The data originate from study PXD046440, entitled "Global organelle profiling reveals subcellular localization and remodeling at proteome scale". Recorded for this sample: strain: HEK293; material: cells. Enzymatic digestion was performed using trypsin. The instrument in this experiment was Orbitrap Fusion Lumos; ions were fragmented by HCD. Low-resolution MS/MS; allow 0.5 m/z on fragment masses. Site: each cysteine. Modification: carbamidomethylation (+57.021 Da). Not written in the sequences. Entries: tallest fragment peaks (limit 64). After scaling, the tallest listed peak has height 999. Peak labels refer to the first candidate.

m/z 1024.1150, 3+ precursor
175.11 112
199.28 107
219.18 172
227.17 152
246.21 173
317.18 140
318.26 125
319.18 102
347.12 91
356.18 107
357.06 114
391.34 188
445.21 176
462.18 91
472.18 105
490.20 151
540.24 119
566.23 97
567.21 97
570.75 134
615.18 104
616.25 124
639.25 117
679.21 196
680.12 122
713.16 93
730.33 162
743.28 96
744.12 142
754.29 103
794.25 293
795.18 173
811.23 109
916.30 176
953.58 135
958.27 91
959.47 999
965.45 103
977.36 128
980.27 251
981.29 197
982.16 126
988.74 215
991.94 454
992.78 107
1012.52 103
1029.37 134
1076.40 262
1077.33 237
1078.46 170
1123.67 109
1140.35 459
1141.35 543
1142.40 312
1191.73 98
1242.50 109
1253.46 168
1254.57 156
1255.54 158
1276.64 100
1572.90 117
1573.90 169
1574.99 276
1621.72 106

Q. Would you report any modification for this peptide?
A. Yes. The peptide carries the following: oxidation on M23.

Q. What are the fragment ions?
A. y1 at 175.11; y2 at 246.21; y3 at 317.18; y4 at 445.21; y6 at 679.21; y7 at 794.25; y8 at 980.27; y9 at 1140.35; y9^2 at 570.75; y10 at 1253.46; b5 at 490.20; b9 at 958.27; b10 at 1029.37; b5-18 at 472.18; a5 at 462.18; b12 or y21^2 at 1242.50; y7 M+1 at 795.18; y8 M+1 at 981.29; y10 M+1 at 1254.57

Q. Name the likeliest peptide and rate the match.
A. FAVATPEELAVNNDDCAICWDSM(+15.99)QAAR (99%)

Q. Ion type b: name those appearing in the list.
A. b5, b9 and b10.